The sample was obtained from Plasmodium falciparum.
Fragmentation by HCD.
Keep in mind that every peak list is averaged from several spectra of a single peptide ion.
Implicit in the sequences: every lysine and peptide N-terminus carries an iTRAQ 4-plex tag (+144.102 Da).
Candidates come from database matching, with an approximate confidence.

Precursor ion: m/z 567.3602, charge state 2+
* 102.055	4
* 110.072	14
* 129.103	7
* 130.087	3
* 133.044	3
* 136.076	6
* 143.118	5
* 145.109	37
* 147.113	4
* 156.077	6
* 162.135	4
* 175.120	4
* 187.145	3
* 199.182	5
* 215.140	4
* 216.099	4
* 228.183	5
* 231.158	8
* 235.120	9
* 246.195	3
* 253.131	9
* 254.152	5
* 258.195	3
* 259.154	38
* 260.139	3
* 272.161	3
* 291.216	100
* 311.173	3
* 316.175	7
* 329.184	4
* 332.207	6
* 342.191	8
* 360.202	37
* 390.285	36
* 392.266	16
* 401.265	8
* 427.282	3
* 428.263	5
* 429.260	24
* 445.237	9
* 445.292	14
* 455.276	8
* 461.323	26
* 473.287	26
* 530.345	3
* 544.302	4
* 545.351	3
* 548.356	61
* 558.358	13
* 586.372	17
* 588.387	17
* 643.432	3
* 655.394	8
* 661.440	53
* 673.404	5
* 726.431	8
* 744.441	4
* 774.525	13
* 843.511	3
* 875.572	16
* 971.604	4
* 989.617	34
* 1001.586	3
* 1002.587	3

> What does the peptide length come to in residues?
8 residues long.

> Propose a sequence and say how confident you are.
NTILSAVK
Certainty: 0.99
Lower-ranked matches: n/a

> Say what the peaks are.
145.109 tag ion; 187.145 internal TI-CO; 215.140 internal TI; 231.158 a1; 254.152 internal LSA-H2O; 259.154 b1; 272.161 internal LSA; 291.216 y1; 332.207 a2; 342.191 b2-H2O; 360.202 b2; 390.285 y2; 445.292 a3; 455.276 b3-H2O; 461.323 y3; 473.287 b3; 530.345 y4-H2O; 548.356 y4; 558.358 p-H2O(2+); 586.372 b4; 643.432 y5-H2O; 655.394 b5-H2O; 661.440 y5; 673.404 b5; 726.431 b6-H2O; 744.441 b6; 774.525 y6; 843.511 b7; 875.572 y7

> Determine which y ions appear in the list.
y1, y2, y3, y4, y5, y6 and y7.

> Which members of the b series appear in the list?
b1, b2, b3, b4, b5, b6 and b7.

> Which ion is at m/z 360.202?
The signal at m/z 360.202 corresponds to b2, namely the first 2 residues (NT), charge 1+.